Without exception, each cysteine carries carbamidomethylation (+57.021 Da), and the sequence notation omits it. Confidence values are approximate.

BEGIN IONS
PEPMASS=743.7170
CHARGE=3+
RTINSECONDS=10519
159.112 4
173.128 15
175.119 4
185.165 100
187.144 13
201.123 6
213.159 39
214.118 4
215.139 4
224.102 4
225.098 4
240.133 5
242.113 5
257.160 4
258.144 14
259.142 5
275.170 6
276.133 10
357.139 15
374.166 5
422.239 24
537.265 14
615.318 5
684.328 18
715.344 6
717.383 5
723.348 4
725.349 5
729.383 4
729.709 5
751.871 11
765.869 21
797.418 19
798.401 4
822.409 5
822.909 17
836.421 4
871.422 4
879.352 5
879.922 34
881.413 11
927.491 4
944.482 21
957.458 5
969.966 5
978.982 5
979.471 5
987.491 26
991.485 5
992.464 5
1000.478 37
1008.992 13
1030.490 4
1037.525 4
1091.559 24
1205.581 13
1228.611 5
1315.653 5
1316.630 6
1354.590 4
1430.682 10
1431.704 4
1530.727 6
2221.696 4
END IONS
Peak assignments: 275.170 y_2 +QK, 422.239 y_3 +F, 537.265 y_4 +D, 684.328 y_5 +F, 797.418 y_6 +L, 944.482 y_7 +F, 1091.559 y_8 +F, 1228.611 y_9 +H, 1315.653 y_10 +S, 715.344 y_11++ +N, 1530.727 y_12 +T, 765.869 y_12++, 822.409 y_13++ +L, 879.922 y_14++ +D, 987.491 y_16++ +SK, 257.160 y_2-H2O, 258.144 y_2-NH3, 871.422 y_14-NH3++, 978.982 y_16-NH3++
Best candidate: (carb)-IVSKDLTNSHFFLFDFQK (0.55); else IVSK(carb)DLTNSHFFLFDFQK (0.40)
Localization is not certain.
Protein: Ribosomal RNA-processing protein 8 (RRP8, O43159); Position in protein: 414-431; Taxon: Homo sapiens

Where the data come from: Material from Homo sapiens was analysed. The digest was prepared with trypsin. The method of fragmentation was HCD.